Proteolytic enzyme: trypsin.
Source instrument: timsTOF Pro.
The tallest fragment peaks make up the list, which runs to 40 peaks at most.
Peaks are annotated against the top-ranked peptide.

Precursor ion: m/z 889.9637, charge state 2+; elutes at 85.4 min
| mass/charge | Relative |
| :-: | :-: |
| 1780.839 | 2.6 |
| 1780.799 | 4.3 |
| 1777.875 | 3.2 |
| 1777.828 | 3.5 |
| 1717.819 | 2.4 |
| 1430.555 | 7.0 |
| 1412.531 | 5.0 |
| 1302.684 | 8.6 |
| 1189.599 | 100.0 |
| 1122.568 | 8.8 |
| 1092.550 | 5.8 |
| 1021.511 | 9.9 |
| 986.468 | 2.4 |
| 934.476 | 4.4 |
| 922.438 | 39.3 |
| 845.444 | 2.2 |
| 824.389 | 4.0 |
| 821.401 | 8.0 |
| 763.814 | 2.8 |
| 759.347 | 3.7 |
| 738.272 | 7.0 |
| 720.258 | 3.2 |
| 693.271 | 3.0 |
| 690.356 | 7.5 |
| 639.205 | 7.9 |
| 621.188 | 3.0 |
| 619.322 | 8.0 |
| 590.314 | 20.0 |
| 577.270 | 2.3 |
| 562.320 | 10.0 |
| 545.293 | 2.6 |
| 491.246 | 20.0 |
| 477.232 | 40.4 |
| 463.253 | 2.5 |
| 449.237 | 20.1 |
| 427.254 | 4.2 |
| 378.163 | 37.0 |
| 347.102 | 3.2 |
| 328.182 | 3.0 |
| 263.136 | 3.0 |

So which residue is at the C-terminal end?
Residue: lysine (K).

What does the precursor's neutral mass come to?
By the relation M = (m/z − 1.00728) × 2, M is 1777.913 Da.

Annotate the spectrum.
619.322 y6 | 690.356 y7 | 821.401 y8 | 934.476 y9 | 1021.511 y10 | 1092.550 y11 | 1189.599 y12 | 1302.684 y13 | 263.136 b2 | 378.163 b3 | 477.232 b4 | 590.314 b5 | 845.444 b8 | 449.237 a4 | 562.320 a5 | 328.182 internal DVI | 491.246 internal YDVI

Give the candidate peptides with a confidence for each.
1. VYDVIPASIMAGMVQGK, 0.99

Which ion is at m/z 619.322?
m/z 619.322 is y6: the last 6 residues (GMVQGK), charge 1+.

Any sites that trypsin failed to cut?
No missed sites.